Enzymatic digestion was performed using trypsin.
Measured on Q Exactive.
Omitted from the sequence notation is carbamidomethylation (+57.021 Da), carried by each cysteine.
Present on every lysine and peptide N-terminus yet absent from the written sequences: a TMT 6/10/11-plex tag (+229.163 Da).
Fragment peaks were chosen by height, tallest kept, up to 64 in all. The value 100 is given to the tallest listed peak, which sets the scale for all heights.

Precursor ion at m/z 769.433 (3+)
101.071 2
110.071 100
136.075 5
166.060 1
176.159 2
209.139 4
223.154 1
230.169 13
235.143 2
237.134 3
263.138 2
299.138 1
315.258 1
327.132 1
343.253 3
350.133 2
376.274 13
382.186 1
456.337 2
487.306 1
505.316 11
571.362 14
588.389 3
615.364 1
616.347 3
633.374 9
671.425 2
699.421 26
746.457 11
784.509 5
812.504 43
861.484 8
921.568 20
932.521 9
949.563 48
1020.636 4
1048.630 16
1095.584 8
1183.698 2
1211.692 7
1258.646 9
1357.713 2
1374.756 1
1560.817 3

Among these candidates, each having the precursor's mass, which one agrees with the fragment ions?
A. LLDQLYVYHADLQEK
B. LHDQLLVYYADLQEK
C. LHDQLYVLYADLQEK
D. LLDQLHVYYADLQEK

Chosen: D (LLDQLHVYYADLQEK). In terms of matched b and y ions, the counts are 13 for A, 15 for B, 11 for C and 19 for D.

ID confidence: almost certain
Peaks accounted for: imm. Q at 101.071, imm. H at 110.071, imm. Y at 136.075, internal HV-28 at 209.139, tag ion at 230.169, internal VY-28 at 235.143, internal HV at 237.134, internal VY at 263.138, internal YY-28 at 299.138, a1 at 315.258, internal YY at 327.132, b1 at 343.253, internal YAD at 350.133, y1 at 376.274, b2 at 456.337, y2-18 at 487.306, y2 at 505.316, b3 at 571.362, y3-18 at 615.364, y3-17 at 616.347, y3 at 633.374, a4 at 671.425, b4 at 699.421, y4 at 746.457, a5 at 784.509, b5 at 812.504, y5 at 861.484, a6 at 921.568, y6 at 932.521, b6 at 949.563, a7 at 1020.636, b7 at 1048.630, y7 at 1095.584, a8 at 1183.698, b8 at 1211.692, y8 at 1258.646, y9 at 1357.713, b9 at 1374.756, b11 at 1560.817